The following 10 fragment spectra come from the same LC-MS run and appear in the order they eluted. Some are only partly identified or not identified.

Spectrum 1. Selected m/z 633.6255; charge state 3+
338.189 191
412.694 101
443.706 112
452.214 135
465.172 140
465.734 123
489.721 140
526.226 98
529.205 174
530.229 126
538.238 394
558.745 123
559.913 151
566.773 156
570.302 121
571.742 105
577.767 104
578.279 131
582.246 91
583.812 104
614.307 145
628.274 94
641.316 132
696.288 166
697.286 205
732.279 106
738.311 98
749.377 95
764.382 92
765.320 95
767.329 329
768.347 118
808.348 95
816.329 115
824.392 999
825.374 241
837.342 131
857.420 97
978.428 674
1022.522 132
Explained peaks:
338.189 → y2
582.246 → y4
696.288 → y5
767.329 → y6
978.428 → y8
489.721 → y8++
538.238 → y9++
824.392 → b8
412.694 → b8++
566.773 → b11++
452.214 → b9-H2O++
526.226 → PNANE internal
Top hit: LSVHDSQGPPNANEDYR
P(correct): 90%
Alternatives: none
Chemical formula: C79H119N25O30
Explained intensity: 50%
Source protein: STE20/SPS1-related proline-alanine-rich protein kinase (STK39, Q9UEW8)
Measured neutral mass: 1897.855 Da
Cleavage: one end was not made by the enzyme
Order not shown by the fragments: L1-G8, P10-N11, E14-D15, Y16-R17

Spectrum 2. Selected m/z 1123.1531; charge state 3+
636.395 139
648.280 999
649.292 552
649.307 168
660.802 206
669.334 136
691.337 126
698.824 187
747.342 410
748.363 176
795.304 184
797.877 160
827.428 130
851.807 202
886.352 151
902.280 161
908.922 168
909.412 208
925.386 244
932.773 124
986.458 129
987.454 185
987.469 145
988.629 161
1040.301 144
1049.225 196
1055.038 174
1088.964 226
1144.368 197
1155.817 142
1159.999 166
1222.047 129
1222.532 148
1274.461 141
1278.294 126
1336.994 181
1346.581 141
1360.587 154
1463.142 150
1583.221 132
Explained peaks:
648.280 → y6
747.342 → y7
660.802 → y13++
908.922 → y18++
1463.142 → y30++
Top hit: NAEQN[+0.9840]GPVDGQGDNPGPQAAEQGTDTAVPSDSDK
P(correct): 25%
Alternatives: NAEQNGPVDGQGDNPGPQ[+0.9840]AAEQGTDTAVPSDSDK [10%]; NAEQNGPVDGQGDNPGPQAAEQGTDTAVPSDSDK selected as M+1 [10%]; NAEQNGPVDGQGDNPGPQAAEQ[+0.9840]GTDTAVPSDSDK [5%]
Measured neutral mass: 3366.437 Da

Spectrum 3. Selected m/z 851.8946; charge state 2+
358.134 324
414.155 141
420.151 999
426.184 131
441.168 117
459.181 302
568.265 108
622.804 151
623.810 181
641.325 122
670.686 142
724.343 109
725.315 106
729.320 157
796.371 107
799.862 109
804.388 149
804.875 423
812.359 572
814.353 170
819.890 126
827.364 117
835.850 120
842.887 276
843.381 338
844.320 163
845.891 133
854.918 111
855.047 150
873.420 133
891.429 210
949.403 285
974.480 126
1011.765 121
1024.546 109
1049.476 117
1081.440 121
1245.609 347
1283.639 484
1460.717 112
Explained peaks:
420.151 → y4
812.359 → y8
949.403 → y9
622.804 → y12++
358.134 → b3
459.181 → b4
891.429 → b8
1283.639 → b12
441.168 → b4-H2O
873.420 → b8-H2O
842.887 → prec-H2O++
843.381 → prec-NH3++
Top hit: DQNTPVVHPPPTPGSC[+57.0215]
P(correct): 90%
Alternatives: none
Chemical formula: C72H111N21O25S
Explained intensity: 50%
Source protein: Olfactomedin-4 (OLFM4, Q6UX06)
Measured neutral mass: 1701.775 Da
Cleavage: one end was not made by the enzyme
Order not shown by the fragments: D1-N3, P5-V7, P9-T12, P13-C16

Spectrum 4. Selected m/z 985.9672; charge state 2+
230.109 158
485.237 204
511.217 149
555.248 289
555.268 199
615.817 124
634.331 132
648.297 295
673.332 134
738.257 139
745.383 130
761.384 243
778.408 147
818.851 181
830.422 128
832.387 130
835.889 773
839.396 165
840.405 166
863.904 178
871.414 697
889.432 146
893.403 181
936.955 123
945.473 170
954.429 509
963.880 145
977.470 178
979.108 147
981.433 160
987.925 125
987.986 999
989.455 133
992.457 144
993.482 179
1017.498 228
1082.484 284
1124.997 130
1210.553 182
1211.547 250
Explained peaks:
555.268 → y4
839.396 → y7
954.429 → y8
1082.484 → y9
1210.553 → y10
835.889 → y14++
871.414 → y15++
230.109 → b2
485.237 → b5
648.297 → b6
761.384 → b7
889.432 → b8
1017.498 → b9
977.470 → prec-NH3++
840.405 → y7 iso1
1211.547 → y10 iso1
Top hit: TQAPSYLQQN[+0.9840]GVQNYMK
P(correct): 90%
Alternatives: TQAPSYLQQNGVQ[+0.9840]NYMK [5%]
The peaks do not settle the modification site.
Chemical formula: C85H131N23O29S
Explained intensity: 51%
Source protein: Cullin-5 (CUL5, Q93034)
Measured neutral mass: 1969.920 Da
Order not shown by the fragments: T1-Q2, P4-S5, G11-Q13, N14-K17

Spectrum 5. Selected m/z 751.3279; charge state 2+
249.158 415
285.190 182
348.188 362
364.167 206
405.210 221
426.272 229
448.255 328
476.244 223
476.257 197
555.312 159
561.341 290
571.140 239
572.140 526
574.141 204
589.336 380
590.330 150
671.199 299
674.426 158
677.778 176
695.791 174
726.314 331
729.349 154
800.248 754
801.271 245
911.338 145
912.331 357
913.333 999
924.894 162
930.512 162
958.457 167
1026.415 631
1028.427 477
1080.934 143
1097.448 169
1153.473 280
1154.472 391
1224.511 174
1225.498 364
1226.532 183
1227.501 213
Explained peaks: nothing assigned
Top hit: not identified
Measured neutral mass: 1500.641 Da

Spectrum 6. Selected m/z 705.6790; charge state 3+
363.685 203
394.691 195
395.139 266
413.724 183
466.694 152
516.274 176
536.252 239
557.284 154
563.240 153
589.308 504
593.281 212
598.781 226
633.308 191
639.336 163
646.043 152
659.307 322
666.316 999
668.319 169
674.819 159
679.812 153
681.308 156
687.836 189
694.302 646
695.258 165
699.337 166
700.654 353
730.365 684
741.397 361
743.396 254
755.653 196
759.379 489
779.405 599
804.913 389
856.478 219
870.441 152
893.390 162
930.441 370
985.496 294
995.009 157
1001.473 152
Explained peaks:
759.379 → y6
930.441 → y8
1001.473 → y9
741.397 → b6
557.284 → b9++
699.337 → prec-H2O+++
Top hit: IKEC[+57.0215]PIPQFAGNPPMTWK selected as M+1
P(correct): 45%
Alternatives: IKEC[+57.0215]PIPQ[+0.9840]FAGNPPMTWK [10%]
The extra dalton could be deamidation or an isotope peak.
Measured neutral mass: 2114.015 Da (M+1 peak)

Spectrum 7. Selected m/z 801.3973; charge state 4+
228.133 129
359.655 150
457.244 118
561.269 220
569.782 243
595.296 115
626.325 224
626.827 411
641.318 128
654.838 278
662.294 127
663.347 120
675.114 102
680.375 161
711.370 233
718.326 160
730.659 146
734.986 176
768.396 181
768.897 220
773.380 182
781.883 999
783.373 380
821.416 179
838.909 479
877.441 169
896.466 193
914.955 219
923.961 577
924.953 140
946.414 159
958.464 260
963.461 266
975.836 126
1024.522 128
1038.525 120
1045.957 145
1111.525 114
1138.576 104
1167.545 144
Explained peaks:
783.373 → b6
896.466 → b7
1024.522 → b8
1138.576 → b9
569.782 → b9++
626.325 → b10++
654.838 → b11++
711.370 → b12++
768.396 → b13++
963.461 → y8-H2O
561.269 → b9-NH3++
768.897 → b13++ iso1
Top hit: FQEHLQLQNLGINPANIGFSTLTM[+57.0215]ESDK
P(correct): 25%
Alternatives: FQEHLQLQNLGINPANIGFSTLTME[+57.0215]SDK [5%]; FQEHLQLQNLGINPANIGFSTLTMESD[+57.0215]K [5%]
The peaks do not settle the modification site.
Measured neutral mass: 3201.560 Da

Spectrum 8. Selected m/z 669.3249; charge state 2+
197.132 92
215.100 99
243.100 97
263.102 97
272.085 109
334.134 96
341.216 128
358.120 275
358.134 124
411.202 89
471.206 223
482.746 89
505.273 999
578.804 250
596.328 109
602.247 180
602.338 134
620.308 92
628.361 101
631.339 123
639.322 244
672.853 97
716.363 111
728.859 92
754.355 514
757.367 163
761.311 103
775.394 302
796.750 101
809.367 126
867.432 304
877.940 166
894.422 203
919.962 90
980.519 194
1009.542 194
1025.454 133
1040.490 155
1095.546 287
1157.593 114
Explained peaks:
639.322 → y5
754.355 → y6
867.432 → y7
980.519 → y8
1095.546 → y9
243.100 → b2
358.120 → b3
471.206 → b4
215.100 → a2
Top hit: [+26.0157]-SEDLLDYGPFR
P(correct): 85%
Alternatives: none
Explained intensity: 31%
Source protein: Dolichyl-diphosphooligosaccharide--protein glycosyltransferase subunit 1 (RPN1, P04843)
Measured neutral mass: 1336.635 Da
Order not shown by the fragments: S1-E2, Y7-R11

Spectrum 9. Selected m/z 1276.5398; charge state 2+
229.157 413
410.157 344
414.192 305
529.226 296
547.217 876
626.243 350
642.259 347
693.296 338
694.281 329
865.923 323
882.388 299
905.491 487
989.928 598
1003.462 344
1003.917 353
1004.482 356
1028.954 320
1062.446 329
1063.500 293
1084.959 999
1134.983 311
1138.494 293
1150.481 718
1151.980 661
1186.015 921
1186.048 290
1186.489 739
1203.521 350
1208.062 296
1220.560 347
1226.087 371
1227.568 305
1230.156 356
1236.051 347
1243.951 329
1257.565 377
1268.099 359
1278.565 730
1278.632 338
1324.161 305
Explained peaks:
547.217 → y4
694.281 → y5
414.192 → b4
529.226 → b5
1220.560 → b11
1084.959 → b18++
1150.481 → b19++
1186.015 → b20++
1003.917 → y16-NH3++
1203.521 → b11-NH3
Top hit: NEGIDLTHNPEFTTC[+57.0215]EFYMAY
P(correct): 90%
Alternatives: none
Chemical formula: C113H158N26O38S2
Explained intensity: 32%
Source protein: Lysine--tRNA ligase (KARS1, Q15046)
Measured neutral mass: 2551.065 Da
Cleavage: one end was not made by the enzyme
Order not shown by the fragments: N1-I4, L6-E11, F12-E16

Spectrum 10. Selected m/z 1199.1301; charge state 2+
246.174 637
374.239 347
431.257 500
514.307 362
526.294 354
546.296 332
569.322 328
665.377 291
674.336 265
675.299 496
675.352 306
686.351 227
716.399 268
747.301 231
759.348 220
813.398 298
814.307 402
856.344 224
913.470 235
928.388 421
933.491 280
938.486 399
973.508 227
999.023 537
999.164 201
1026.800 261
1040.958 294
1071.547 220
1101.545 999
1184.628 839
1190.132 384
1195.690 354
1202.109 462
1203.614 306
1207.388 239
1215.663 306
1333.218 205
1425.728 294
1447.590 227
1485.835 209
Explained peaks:
374.239 → y3
431.257 → y4
546.296 → y5
674.336 → y6
973.508 → y9
1101.545 → y10
999.023 → y19++
813.398 → b8
1190.132 → prec-H2O++
Top hit: ASELPVSEVASILQADLQN[+0.9840]GLNK
P(correct): 55%
Alternatives: none
Measured neutral mass: 2396.246 Da

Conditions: Derived from Homo sapiens. Recorded for this sample: material: esophagogastric junction tissue. Digestion of the proteins employed trypsin. Tandem mass spectra were obtained on autoflex.